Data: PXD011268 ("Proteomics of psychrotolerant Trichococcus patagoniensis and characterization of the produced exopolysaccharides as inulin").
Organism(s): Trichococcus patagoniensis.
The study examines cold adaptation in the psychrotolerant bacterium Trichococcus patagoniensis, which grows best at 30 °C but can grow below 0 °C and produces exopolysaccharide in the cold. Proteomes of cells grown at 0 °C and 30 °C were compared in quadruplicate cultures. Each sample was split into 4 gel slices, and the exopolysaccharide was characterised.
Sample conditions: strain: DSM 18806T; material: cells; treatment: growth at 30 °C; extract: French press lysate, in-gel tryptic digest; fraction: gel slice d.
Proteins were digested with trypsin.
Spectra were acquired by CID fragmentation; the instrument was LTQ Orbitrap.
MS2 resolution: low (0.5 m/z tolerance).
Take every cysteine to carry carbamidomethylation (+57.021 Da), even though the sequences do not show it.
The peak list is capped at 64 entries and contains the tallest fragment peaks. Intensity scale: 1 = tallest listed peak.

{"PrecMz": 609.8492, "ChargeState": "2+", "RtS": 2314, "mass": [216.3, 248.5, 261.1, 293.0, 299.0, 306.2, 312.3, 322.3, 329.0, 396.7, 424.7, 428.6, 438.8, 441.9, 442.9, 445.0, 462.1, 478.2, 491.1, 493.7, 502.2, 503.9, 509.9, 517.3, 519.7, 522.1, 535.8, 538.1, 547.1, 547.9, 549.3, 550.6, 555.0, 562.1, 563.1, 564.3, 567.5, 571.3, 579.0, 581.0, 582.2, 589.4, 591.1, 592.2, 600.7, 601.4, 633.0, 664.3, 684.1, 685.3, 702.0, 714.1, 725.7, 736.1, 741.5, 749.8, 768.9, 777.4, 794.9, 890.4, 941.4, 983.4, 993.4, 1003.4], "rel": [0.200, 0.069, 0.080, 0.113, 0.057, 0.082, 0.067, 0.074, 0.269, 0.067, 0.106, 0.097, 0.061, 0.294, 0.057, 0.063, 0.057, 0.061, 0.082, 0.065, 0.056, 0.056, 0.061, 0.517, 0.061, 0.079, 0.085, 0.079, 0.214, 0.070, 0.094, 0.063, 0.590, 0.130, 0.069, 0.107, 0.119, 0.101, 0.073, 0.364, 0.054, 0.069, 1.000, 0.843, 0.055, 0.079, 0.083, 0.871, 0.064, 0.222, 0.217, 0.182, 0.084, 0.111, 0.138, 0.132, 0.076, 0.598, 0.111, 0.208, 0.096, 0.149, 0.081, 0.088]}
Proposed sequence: TNLLIFPTGSR, probability 0.99
PTMs: none
Formula: C55H91N15O16
Calculated mass: 1217.6768 Da
Explained intensity: 27%
Bonds covered: 5 of 10
Species: Trichococcus patagoniensis
Measured neutral mass: 1217.684 Da
Interpreted peaks:
- 329.0: b3
- 517.3: y5
- 538.1: b5-NH3
- 664.3: y6
- 685.3: b6-NH3
- 777.4: y7
- 890.4: y8
- 1003.4: y9